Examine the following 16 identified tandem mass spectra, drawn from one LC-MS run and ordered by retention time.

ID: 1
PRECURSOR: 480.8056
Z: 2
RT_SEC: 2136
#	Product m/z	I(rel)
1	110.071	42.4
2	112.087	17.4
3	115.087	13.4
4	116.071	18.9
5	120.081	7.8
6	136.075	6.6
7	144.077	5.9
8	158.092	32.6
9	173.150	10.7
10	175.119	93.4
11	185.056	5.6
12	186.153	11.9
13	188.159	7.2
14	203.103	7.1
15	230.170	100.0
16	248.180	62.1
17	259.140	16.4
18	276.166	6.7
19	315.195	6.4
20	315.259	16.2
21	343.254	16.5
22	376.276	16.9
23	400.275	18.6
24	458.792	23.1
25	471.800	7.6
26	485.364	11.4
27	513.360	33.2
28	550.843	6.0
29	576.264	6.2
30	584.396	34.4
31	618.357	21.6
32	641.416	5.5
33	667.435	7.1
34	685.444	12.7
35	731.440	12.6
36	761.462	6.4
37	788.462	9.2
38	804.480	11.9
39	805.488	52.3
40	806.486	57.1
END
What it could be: {"(tmt)-LGLATTR": "99%"}
Peak annotations:
y1 175.119
y2 276.166
y6 618.357
b1 343.254
b2 400.275
b3 513.360
b4 584.396
b5 685.444
y1-NH3 158.092
y2-NH3 259.140
b5-H2O 667.435
a1 315.259
a3 485.364
p-H2O 2+ 471.800
imm. R-NH3 112.087
intact tag 230.170

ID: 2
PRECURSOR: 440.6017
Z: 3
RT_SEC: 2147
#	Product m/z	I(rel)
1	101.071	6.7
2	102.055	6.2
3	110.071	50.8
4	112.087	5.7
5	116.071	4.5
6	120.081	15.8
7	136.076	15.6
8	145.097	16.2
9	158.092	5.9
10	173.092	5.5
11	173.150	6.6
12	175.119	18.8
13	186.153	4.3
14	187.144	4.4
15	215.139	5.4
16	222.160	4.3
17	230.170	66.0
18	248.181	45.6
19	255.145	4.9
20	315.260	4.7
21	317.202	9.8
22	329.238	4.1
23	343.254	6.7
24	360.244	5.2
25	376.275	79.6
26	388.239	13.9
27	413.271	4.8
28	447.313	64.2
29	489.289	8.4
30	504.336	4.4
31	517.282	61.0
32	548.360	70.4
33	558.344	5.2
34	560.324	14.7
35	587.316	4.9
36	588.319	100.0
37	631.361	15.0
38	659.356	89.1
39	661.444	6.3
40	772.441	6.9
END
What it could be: {"(tmt)-SAEAAITAK(tmt)": "99%"}
Peak annotations:
y1 376.275
y2 447.313
y3 548.360
y4 661.444
b1 317.202
b2 388.239
b3 517.282
b4 588.319
b5 659.356
b6 772.441
a2 360.244
a3 489.289
a4 560.324
a5 631.361
TA-CO internal 145.097
TA internal 173.092
IT-CO internal 187.144
IT internal 215.139
imm. E 102.055
intact tag 230.170

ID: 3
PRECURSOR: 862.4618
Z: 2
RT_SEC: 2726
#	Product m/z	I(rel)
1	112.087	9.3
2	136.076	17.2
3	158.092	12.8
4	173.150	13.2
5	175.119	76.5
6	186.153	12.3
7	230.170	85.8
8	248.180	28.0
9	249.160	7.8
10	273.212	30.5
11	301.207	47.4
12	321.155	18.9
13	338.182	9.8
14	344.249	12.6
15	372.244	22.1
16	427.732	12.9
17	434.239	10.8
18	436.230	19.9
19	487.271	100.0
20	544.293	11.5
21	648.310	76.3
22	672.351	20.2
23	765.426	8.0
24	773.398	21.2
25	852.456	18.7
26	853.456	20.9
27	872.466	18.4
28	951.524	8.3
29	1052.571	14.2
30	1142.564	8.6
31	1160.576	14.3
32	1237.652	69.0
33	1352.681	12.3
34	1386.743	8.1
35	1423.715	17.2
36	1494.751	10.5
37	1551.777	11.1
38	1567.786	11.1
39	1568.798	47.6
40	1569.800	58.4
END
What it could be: {"(tmt)-AADGQTVSGGSILYR": "99%"}
Peak annotations:
y1 175.119
y2 338.182
y7 765.426
y8 852.456
y9 951.524
y10 1052.571
y12 1237.652
y13 1352.681
y14 1423.715
b1 301.207
b2 372.244
b3 487.271
b4 544.293
b5 672.351
b6 773.398
b7 872.466
b11 1160.576
b13 1386.743
y1-NH3 158.092
y2-NH3 321.155
y3-NH3 434.239
b11-H2O 1142.564
a1 273.212
a2 344.249
p-H2O 2+ 853.456
imm. R-NH3 112.087
imm. Y 136.076
intact tag 230.170

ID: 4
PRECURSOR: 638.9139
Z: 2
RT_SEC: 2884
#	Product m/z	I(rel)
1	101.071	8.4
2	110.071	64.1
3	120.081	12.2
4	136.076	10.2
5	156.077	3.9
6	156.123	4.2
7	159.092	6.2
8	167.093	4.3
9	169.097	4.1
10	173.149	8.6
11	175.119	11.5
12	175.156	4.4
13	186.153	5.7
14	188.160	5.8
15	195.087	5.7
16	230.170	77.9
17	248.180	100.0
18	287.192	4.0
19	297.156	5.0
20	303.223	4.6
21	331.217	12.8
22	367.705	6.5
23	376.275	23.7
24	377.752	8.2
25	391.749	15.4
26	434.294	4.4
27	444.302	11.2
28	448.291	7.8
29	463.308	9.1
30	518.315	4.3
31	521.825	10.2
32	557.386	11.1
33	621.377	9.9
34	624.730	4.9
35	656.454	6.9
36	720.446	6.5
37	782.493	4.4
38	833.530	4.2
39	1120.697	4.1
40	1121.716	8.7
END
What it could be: {"(tmt)-TLLVSASK(tmt)": "99%"}
Peak annotations:
y1 376.275
y2 463.308
y4 621.377
y5 720.446
y6 833.530
b1 331.217
b2 444.302
b3 557.386
b4 656.454
a1 303.223
intact tag 230.170

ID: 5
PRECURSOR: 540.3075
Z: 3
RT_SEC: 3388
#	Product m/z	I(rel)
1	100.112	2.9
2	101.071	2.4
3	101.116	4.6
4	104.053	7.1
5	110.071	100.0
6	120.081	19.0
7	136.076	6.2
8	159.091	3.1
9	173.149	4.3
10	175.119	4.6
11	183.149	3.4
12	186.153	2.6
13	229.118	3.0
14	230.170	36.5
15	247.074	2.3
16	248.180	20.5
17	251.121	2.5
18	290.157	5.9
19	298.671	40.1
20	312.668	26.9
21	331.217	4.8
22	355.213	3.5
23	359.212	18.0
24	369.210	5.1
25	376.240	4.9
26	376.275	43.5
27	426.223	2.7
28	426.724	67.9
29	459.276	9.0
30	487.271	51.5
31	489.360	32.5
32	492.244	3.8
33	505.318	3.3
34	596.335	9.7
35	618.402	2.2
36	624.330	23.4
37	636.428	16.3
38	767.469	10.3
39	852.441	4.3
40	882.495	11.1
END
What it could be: {"(tmt)-EQHLDMFLK(tmt)": "99%"}
Peak annotations:
y1 376.275
y2 489.360
y3 636.428
y4 767.469
y5 882.495
b1 359.212
b2 487.271
b3 624.330
b3 2+ 312.668
b4 2+ 369.210
b5 852.441
b5 2+ 426.724
b6 2+ 492.244
a1 331.217
a2 459.276
a3 596.335
LD internal 229.118
DM internal 247.074
imm. Q 101.071
imm. M 104.053
imm. H 110.071
imm. F 120.081
intact tag 230.170

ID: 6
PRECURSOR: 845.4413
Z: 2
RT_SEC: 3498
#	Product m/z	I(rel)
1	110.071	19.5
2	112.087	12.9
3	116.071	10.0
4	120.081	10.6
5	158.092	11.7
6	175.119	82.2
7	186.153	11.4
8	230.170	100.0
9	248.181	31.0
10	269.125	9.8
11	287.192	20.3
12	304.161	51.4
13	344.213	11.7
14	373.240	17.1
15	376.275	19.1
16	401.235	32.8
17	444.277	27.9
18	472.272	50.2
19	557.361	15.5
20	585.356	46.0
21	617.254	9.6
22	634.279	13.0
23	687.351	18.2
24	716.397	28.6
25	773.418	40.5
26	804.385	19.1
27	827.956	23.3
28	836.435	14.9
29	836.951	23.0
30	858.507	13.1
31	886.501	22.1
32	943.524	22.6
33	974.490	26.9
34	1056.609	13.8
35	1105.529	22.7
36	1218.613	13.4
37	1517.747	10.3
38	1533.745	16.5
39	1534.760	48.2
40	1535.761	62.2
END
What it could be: {"(tmt)-GNALMGIGIGSGEER": "99%"}
Peak annotations:
y1 175.119
y2 304.161
y6 634.279
y8 804.385
y10 974.490
y11 1105.529
y12 1218.613
b1 287.192
b2 401.235
b3 472.272
b4 585.356
b5 716.397
b6 773.418
b7 886.501
b8 943.524
b9 1056.609
y1-NH3 158.092
y6-NH3 617.254
a2 373.240
a3 444.277
a4 557.361
a7 858.507
p-H2O 2+ 836.435
imm. R-NH3 112.087
intact tag 230.170

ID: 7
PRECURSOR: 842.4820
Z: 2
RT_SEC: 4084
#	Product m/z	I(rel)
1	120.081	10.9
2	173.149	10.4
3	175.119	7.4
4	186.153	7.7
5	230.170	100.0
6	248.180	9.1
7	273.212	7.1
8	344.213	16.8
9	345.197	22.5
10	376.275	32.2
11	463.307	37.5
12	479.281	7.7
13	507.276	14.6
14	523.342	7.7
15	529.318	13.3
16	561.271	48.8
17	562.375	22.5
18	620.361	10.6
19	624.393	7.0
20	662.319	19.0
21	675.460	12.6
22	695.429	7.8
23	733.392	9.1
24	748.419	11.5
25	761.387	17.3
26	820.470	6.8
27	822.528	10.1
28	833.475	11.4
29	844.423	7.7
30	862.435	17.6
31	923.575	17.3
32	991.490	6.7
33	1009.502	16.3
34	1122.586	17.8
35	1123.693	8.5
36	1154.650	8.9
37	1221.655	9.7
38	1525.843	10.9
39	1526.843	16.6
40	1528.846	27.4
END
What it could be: {"(tmt)-DTDTVTFLVSK(tmt)": "99%"}
Peak annotations:
y1 376.275
y2 463.307
y3 562.375
y4 675.460
y5 822.528
y6 923.575
y8 1123.693
b1 345.197
b3 561.271
b4 662.319
b5 761.387
b6 862.435
b7 1009.502
b8 1122.586
b9 1221.655
b6-H2O 844.423
b7-H2O 991.490
a5 733.392
p-H2O 2+ 833.475
imm. F 120.081
intact tag 230.170

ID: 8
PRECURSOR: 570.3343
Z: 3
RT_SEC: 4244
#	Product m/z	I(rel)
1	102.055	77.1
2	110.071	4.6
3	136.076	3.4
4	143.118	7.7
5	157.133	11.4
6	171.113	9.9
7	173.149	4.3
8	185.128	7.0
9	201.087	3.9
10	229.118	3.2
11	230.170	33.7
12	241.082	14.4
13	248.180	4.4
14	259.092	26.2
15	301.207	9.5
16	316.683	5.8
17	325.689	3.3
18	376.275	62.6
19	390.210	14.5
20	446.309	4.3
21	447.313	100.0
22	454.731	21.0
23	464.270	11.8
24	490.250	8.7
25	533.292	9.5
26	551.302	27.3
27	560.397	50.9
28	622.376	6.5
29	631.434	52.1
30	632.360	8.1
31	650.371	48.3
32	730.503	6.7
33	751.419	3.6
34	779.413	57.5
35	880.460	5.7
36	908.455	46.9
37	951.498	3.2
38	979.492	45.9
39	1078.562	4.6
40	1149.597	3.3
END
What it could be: {"(tmt)-AYSVEEAVALAK(tmt)": "99%"}
Peak annotations:
y1 376.275
y2 447.313
y3 560.397
y4 631.434
y5 730.503
b1 301.207
b2 464.270
b3 551.302
b4 650.371
b5 779.413
b6 908.455
b7 979.492
b8 1078.562
b9 1149.597
b3-H2O 533.292
b4-H2O 632.360
a4 622.376
a5 751.419
a6 880.460
a7 951.498
AV-CO internal 143.118
AL-CO internal 157.133
AV internal 171.113
AL internal 185.128
EA internal 201.087
VE internal 229.118
EE-H2O internal 241.082
EE internal 259.092
imm. E 102.055
imm. Y 136.076
intact tag 230.170

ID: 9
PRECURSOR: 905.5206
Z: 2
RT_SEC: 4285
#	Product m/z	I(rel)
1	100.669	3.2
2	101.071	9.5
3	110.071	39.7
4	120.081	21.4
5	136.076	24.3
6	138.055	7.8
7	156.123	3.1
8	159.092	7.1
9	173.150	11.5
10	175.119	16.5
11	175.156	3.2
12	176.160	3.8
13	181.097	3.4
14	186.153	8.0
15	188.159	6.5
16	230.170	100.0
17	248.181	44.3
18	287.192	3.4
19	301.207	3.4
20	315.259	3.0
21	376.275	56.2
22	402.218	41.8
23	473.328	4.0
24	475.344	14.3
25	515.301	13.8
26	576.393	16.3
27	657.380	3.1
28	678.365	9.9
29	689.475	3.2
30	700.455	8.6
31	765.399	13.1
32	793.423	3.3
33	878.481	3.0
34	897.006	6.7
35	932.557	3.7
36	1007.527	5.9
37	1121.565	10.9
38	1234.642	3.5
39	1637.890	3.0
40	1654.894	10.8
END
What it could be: {"(tmt)-GDIYSIENITVK(tmt)": "99%"}
Peak annotations:
y1 376.275
y2 475.344
y3 576.393
y4 689.475
y6 932.557
b1 287.192
b2 402.218
b3 515.301
b4 678.365
b5 765.399
b6 878.481
b7 1007.527
b8 1121.565
b9 1234.642
p-NH3 2+ 897.006
imm. Y 136.076
intact tag 230.170

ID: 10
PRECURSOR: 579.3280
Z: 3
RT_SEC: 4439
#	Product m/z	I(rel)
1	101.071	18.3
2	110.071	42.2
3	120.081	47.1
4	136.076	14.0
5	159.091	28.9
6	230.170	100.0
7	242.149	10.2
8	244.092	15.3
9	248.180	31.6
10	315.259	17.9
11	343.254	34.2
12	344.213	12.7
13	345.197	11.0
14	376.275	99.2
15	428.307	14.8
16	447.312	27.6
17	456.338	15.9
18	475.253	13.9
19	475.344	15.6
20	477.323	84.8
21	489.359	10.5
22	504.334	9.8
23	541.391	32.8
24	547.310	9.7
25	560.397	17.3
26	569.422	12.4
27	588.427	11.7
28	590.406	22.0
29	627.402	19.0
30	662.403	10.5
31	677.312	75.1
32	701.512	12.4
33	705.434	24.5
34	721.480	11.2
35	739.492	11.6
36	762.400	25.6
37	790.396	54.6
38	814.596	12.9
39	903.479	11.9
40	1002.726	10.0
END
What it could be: {"(tmt)-DMSGGILQDITK(tmt)": "99%"}
Peak annotations:
y1 376.275
y2 477.323
y3 590.406
y4 705.434
b1 345.197
b5 677.312
b6 790.396
b7 903.479
y4-H2O 2+ 344.213
a6 762.400
imm. Q 101.071
intact tag 230.170

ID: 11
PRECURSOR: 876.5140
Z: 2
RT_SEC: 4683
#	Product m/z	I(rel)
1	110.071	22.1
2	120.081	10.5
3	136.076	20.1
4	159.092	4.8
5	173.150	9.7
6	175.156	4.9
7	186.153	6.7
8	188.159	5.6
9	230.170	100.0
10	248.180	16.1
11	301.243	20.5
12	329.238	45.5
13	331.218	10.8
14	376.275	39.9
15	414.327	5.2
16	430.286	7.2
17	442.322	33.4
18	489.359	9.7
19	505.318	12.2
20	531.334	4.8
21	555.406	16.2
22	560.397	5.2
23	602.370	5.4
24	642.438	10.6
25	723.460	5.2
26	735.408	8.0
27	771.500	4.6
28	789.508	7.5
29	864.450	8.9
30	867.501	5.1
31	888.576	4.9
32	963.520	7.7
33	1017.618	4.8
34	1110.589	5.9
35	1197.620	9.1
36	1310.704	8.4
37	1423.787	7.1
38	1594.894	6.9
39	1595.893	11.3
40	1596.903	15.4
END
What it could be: {"(tmt)-VIISFVETEEK(tmt)": "99%"}
Peak annotations:
y1 376.275
y2 505.318
y4 735.408
y5 864.450
y6 963.520
y7 1110.589
y8 1197.620
y9 1310.704
y10 1423.787
b1 329.238
b2 442.322
b3 555.406
b4 642.438
b5 789.508
b6 888.576
b7 1017.618
b5-H2O 771.500
a1 301.243
a2 414.327
p-H2O 2+ 867.501
imm. F 120.081
intact tag 230.170

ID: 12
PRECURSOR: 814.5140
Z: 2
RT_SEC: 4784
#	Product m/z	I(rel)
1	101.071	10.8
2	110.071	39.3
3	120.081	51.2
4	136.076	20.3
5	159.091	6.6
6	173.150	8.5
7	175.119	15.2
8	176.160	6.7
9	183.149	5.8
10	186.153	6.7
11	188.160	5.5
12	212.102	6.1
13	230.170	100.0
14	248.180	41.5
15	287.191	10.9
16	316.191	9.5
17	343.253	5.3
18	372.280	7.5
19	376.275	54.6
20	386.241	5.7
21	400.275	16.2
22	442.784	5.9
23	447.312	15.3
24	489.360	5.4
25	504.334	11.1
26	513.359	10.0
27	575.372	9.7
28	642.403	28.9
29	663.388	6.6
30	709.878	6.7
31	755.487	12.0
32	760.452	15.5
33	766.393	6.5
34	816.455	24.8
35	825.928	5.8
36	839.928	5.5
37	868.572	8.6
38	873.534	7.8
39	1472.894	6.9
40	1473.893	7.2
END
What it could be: {"(tmt)-GLLEIIGQAGAK(tmt)": "99%"}
Peak annotations:
y1 376.275
y2 447.312
y3 504.334
y4 575.372
y6 760.452
y7 873.534
b1 287.191
b2 400.275
b3 513.359
b4 642.403
b5 755.487
b6 868.572
a2 372.280
imm. Q 101.071
intact tag 230.170

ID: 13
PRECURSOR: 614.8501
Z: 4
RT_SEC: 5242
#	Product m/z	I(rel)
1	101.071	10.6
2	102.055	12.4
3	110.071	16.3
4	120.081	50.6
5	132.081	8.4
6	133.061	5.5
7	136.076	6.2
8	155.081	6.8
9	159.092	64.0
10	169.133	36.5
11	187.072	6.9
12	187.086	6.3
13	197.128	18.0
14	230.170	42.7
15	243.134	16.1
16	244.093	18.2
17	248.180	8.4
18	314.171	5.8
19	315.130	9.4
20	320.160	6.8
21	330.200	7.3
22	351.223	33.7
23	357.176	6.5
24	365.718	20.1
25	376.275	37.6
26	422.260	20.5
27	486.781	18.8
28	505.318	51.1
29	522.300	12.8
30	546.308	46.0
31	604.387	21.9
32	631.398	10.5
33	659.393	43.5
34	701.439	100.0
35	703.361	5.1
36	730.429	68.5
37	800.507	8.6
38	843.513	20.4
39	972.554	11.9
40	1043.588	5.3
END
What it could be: {"(tmt)-TTNLALEAADQLWVPVEK(tmt)": "99%"}
Peak annotations:
y1 376.275
y2 505.318
y3 604.387
y4 701.439
y4 2+ 351.223
y5 800.507
b3 546.308
b4 659.393
b5 730.429
b6 843.513
b7 972.554
b8 1043.588
a4 631.398
VP-CO internal 169.133
AD internal 187.072
VP internal 197.128
LE internal 243.134
DQ internal 244.093
ALE internal 314.171
ADQ internal 315.130
DQL internal 357.176
imm. Q 101.071
imm. E 102.055
imm. W 159.092
intact tag 230.170

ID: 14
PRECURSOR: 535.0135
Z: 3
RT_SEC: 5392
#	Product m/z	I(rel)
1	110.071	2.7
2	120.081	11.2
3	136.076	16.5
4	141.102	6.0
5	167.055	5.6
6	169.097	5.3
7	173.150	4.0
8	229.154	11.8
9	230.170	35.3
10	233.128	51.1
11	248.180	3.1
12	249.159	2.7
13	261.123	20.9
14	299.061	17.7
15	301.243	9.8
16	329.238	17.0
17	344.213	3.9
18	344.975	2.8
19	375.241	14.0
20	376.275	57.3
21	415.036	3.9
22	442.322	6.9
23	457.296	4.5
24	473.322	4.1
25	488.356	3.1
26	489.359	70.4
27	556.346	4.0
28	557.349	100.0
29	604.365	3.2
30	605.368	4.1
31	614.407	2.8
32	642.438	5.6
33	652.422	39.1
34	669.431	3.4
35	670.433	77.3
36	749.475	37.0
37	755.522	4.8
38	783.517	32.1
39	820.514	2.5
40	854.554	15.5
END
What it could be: {"(tmt)-VIDLLAPYLK(tmt)": "99%"}
Peak annotations:
y1 376.275
y2 489.359
y3 652.422
y4 749.475
y4 2+ 375.241
y5 820.514
b1 329.238
b2 442.322
b3 557.349
b4 670.433
b5 783.517
b6 854.554
a1 301.243
a4 642.438
a5 755.522
AP-CO internal 141.102
AP internal 169.097
PY-CO internal 233.128
PY internal 261.123
imm. Y 136.076
intact tag 230.170

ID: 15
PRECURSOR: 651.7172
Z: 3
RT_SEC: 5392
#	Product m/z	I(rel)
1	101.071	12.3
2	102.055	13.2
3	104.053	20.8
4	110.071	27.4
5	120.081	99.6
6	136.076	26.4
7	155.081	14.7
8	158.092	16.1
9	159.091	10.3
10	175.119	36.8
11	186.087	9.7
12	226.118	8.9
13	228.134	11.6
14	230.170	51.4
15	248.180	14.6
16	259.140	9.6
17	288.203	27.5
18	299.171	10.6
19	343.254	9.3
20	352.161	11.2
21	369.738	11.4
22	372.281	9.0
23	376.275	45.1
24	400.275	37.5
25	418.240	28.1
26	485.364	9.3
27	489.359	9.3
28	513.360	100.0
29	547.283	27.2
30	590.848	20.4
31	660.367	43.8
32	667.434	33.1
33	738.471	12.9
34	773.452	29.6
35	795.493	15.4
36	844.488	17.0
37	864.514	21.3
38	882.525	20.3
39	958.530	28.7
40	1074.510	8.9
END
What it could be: {"(tmt)-GLLPGAGSLNALLEAATR": "99%"}
Peak annotations:
y1 175.119
y4 418.240
y5 547.283
y6 660.367
y7 773.452
y8 844.488
y9 958.530
b2 400.275
b3 513.360
b5 667.434
b6 738.471
b7 795.493
b8 882.525
y1-NH3 158.092
y2-NH3 259.140
b8-H2O 864.514
a2 372.281
a3 485.364
PG internal 155.081
NA internal 186.087
PGA internal 226.118
LN internal 228.134
LNA internal 299.171
imm. E 102.055
intact tag 230.170

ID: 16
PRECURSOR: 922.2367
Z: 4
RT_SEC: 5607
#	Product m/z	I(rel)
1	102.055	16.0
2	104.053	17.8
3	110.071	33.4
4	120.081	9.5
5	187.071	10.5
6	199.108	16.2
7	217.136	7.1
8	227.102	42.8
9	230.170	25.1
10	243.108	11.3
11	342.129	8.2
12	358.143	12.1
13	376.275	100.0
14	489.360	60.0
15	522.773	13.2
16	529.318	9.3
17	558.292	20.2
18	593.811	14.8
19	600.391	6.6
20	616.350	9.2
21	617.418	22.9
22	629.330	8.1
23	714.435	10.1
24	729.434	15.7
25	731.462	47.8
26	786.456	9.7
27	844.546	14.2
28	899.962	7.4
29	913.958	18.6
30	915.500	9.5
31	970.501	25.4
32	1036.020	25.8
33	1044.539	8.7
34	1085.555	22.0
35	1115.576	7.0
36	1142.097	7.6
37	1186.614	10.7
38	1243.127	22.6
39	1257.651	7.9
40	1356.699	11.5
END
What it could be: {"(tmt)-AVESLGEEAAAVFDAHLMVLSDPEMINQIK(tmt)": "99%"}
Peak annotations:
y1 376.275
y2 489.360
y3 617.418
y4 731.462
y5 844.546
b3 529.318
b4 616.350
b5 729.434
b6 786.456
b7 915.500
b8 1044.539
b9 1115.576
b10 1186.614
b11 1257.651
b16 2+ 913.958
b17 2+ 970.501
b18 2+ 1036.020
b19 2+ 1085.555
b20 2+ 1142.097
b22 2+ 1243.127
y3-NH3 600.391
y4-NH3 714.435
GE internal 187.071
PE-CO internal 199.108
PE internal 227.102
NQ internal 243.108
DPE internal 342.129
PEM internal 358.143
imm. E 102.055
imm. M 104.053
imm. H 110.071
imm. F 120.081
intact tag 230.170

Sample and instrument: The peptides result from digestion with trypsin. Mass spectrometer: Q Exactive. Fragmentation method: HCD.